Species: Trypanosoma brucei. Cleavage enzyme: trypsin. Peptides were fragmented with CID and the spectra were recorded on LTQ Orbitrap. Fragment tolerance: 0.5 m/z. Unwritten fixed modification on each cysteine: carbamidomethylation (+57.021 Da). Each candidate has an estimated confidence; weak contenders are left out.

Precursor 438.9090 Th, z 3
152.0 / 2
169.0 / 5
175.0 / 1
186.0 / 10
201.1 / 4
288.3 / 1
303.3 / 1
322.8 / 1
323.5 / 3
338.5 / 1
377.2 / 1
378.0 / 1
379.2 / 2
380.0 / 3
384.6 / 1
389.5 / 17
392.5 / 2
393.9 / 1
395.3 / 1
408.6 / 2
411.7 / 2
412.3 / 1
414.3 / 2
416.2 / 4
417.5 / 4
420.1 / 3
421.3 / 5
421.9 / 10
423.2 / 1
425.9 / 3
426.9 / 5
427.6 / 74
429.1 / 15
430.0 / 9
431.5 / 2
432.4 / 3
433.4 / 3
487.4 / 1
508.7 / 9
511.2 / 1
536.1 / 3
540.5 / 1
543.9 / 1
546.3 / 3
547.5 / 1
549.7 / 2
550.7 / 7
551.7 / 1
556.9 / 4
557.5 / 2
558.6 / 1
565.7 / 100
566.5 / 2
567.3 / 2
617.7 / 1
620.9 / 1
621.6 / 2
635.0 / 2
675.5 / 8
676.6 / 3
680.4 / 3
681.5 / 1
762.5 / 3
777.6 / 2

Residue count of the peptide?
Residue count: 12.

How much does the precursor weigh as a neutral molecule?
The calculation (m/z − 1.00728) × 3 returns 1313.705 Da.

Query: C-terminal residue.
R (arginine).

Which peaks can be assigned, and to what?
y10++ 565.7, b4 429.1, b2 186.0, y9++ 508.7, b2-NH3 169.0, y3 416.2

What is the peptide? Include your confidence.
GQNEQISAAIKR
Est. probability: 0.99

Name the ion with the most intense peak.
The identity of the m/z 565.7 peak is y10++: the last 10 residues (NEQISAAIKR), charge 2+.

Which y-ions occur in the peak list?
y3, y9 and y10.